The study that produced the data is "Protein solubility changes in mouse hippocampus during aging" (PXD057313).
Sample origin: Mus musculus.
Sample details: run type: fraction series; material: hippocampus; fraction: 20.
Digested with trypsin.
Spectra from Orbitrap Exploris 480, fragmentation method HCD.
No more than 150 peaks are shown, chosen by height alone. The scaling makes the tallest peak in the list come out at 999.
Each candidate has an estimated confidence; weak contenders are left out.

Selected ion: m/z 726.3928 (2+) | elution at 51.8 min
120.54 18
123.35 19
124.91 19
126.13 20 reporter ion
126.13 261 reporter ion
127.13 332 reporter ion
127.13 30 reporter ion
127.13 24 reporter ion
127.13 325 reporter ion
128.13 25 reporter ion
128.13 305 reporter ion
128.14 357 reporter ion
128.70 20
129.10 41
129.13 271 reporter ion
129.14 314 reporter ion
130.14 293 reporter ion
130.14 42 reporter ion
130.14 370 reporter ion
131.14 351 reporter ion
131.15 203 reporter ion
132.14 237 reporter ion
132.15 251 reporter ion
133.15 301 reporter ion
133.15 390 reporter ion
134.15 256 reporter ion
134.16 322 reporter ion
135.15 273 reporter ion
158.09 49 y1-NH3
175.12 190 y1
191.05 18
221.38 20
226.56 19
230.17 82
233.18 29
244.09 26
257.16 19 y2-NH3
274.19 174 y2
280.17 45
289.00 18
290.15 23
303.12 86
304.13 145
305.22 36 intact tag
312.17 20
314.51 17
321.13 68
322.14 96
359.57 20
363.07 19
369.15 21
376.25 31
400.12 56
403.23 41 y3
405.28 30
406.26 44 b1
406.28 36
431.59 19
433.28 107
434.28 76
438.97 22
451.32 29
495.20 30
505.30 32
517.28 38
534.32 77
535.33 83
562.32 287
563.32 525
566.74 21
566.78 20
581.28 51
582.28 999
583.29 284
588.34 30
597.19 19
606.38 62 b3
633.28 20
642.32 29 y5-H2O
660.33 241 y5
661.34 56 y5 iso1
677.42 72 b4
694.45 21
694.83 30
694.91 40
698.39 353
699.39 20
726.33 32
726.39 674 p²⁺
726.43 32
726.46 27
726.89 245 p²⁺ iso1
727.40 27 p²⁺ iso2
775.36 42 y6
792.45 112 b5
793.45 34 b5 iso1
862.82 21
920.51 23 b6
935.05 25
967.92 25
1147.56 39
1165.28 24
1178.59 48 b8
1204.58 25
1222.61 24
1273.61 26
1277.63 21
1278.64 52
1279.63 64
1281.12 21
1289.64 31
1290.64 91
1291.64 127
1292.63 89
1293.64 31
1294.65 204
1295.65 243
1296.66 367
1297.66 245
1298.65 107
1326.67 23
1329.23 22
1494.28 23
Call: (tmtpro)-TSLADQEEVR
Certainty: firm
Calculated monoisotopic mass: 1450.7588 Da; Mass error: +8.4 ppm; Matched intensity: 55%; Cleavages seen: 8 of 9; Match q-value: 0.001